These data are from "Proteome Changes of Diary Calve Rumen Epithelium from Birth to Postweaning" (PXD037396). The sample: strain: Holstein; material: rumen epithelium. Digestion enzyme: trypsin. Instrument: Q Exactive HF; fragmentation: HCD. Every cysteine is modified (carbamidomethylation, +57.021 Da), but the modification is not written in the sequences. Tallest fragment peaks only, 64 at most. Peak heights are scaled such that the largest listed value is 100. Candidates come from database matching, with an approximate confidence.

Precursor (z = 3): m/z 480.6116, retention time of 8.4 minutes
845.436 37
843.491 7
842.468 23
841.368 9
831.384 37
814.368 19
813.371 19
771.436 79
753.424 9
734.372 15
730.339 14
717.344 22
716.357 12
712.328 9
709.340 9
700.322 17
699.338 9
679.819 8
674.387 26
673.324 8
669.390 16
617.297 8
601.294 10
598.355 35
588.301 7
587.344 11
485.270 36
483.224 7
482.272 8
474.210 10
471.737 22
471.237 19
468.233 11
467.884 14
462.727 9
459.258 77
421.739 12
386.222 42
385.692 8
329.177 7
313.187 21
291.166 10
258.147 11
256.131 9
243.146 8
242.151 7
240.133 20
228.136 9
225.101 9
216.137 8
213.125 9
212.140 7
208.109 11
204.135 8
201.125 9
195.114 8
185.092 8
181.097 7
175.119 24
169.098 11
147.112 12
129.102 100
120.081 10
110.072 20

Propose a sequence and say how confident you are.
KEVGAIAPSKPASGK (confident, 99%)

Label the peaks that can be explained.
y1 (147.112); y2 (204.135); y3 (291.166); y5 (459.258); y6 (587.344); y7 (674.387); y8 (771.436); y8++ (386.222); y9 (842.468); y9++ (421.739); b2 (258.147); b5 (485.270); b6 (598.355); b7 (669.390); y1-H2O (129.102); y7-NH3++ (329.177); y8-H2O (753.424); b2-H2O (240.133); internal VGA (228.136); internal GAI (242.151); internal APS (256.131); internal PSK (313.187)

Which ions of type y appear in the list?
y1, y2, y3, y5, y6, y7, y8 and y9.